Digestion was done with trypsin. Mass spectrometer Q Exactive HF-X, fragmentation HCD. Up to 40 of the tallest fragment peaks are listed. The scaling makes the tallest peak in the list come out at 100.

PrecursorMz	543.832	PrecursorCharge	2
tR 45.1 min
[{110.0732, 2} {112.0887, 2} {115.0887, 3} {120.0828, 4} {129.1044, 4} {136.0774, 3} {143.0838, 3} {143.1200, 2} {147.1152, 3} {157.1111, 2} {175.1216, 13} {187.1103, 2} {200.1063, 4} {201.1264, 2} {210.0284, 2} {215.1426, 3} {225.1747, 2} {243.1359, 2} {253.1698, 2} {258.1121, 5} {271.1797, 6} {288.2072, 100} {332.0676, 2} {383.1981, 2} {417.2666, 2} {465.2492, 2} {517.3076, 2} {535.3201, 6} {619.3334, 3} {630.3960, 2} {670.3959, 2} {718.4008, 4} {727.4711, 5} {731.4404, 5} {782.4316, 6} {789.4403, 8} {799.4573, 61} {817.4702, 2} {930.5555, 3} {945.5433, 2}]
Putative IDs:
* RIFPAVDIR: 99%
Mods: none
Elemental formula: C50H83N15O12
Calculated monoisotopic mass: 1085.6346 Da
Intensity explained: 74%
Bond coverage: 5 of 8
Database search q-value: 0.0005
From protein: Transcription termination factor Rho (rho, A0A2X0QN42)
Explained peaks:
mz,ion
112.09,immonium R-NH3
120.08,immonium F
157.11,y1-H2O+
175.12,y1+
253.17,b2-NH3+
271.18,y2-NH3+
288.21,y2+
383.20,internal PAVD
417.27,b3+
535.32,prec-NH3++
670.40,y6+
782.43,b7-NH3+
799.46,b7+
817.47,y7+
930.56,y8+
Likely interfering peptide: AADVTIADIAK [z=2] - b2+ 143.08, y1+ 147.12, b3+ 258.11, y5+ 517.31, y6+ 630.40, y7+ 731.44, y9+ 945.54